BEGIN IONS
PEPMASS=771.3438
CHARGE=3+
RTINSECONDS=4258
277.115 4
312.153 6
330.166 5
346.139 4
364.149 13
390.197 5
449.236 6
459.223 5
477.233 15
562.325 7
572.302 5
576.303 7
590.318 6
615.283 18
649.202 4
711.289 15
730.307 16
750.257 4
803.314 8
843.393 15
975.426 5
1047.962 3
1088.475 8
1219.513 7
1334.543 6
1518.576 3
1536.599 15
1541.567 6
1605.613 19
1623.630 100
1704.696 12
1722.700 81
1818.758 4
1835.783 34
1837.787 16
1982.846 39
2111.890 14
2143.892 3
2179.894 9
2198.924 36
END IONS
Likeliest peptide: ISEFLVSDSDMNMLDHSSER (confident)
Modifications: none | Molecular formula: C95H150N26O37S2 | Precursor mass error: -0.0 ppm | Explained intensity: 89% | Cleavages seen: 14 of 19 | Neutral mass: 2311.010 Da | Order taken from the database: N12-M13, H16-R20
Assigned peaks:
y5 615.283
y6 730.307
y7 843.393
y9 1088.475
y10 1219.513
y11 1334.543
y12^2 711.289
y13 1536.599
y14 1623.630
y15 1722.700
y16 1835.783
y17 1982.846
y18 2111.890
y19 2198.924
b3 330.166
b4 477.233
b5 590.318
y13-H2O 1518.576
y14-H2O 1605.613
y14-H2O^2 803.314
y15-H2O 1704.696
y16-NH3 1818.758
b3-H2O 312.153
b4-H2O 459.223
b5-H2O 572.302
a4 449.236
a5 562.325
int EF 277.115
int SEF-H2O 346.139
int SEF 364.149

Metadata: The protease used was trypsin. Instrument | timsTOF Pro.